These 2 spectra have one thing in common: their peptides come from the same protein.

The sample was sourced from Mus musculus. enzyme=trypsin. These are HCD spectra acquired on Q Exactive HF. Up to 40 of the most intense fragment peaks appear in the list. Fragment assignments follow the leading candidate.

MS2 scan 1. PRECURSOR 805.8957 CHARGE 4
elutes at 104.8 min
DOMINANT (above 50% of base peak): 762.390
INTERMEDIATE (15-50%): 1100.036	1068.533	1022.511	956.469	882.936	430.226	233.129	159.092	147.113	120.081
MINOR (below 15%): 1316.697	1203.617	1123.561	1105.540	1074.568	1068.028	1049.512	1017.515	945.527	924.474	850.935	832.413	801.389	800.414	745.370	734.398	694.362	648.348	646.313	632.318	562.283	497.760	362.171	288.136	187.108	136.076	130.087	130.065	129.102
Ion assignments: 147.113 (y1), 945.527 (y7), 1074.568 (y8), 1203.617 (y9), 1316.697 (y10), 832.413 (y13(2+)), 882.936 (y14(2+)), 956.469 (y15(2+)), 1049.512 (y16(2+)), 1100.036 (y17(2+)), 648.348 (b6), 762.390 (b7), 430.226 (b8(2+)), 1022.511 (b9), 1123.561 (b10), 562.283 (b10(2+)), 129.102 (y1-H2O), 130.087 (y1-NH3), 800.414 (y13-CH4SO(2+)), 850.935 (y14-CH4SO(2+)), 924.474 (y15-CH4SO(2+)), 1017.515 (y16-CH4SO(2+)), 1068.028 (y17-CH4SO(2+)), 745.370 (b7-NH3), 1105.540 (b10-H2O), 646.313 (b11-H2O(2+)), 734.398 (a7), 801.389 (p-H2O(4+)), 288.136 (internal TW), 362.171 (internal PYT), 120.081 (immonium F), 136.076 (immonium Y), 159.092 (immonium W), 1068.533 (y17-CH4SO(2+) 13C)
Candidate: SFRVASNPYTWFTM[+15.9949]EALEETWRNLQK
Reliability: 99%
Could also be: none close

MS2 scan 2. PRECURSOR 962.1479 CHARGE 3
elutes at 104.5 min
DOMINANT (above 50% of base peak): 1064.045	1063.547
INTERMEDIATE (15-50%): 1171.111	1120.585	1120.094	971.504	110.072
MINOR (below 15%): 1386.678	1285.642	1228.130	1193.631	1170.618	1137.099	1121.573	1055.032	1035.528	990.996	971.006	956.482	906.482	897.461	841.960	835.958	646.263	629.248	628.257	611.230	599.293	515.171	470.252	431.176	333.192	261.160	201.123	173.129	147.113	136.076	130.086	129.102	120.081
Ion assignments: 147.113 (y1), 333.192 (y2), 470.252 (y3), 599.293 (y4), 841.960 (y13(2+)), 906.482 (y14(2+)), 971.006 (y15(2+)), 1063.547 (y17(2+)), 1120.094 (y18(2+)), 1170.618 (y19(2+)), 201.123 (b2), 431.176 (b4), 646.263 (b6), 956.482 (b17(2+)), 129.102 (y1-H2O), 130.086 (y1-NH3), 1055.032 (y17-NH3(2+)), 628.257 (b6-H2O), 629.248 (b6-NH3), 173.129 (a2), 110.072 (immonium H), 120.081 (immonium F), 971.504 (y15(2+) 13C), 1064.045 (y17(2+) 13C), 1171.111 (y19(2+) 13C)
Candidate: LSDDNTIGQEEIQQRLAQFVEHWK
Reliability: 99%
Could also be: none close

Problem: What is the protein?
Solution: Spectrin alpha chain, non-erythrocytic 1 (Sptan1, P16546).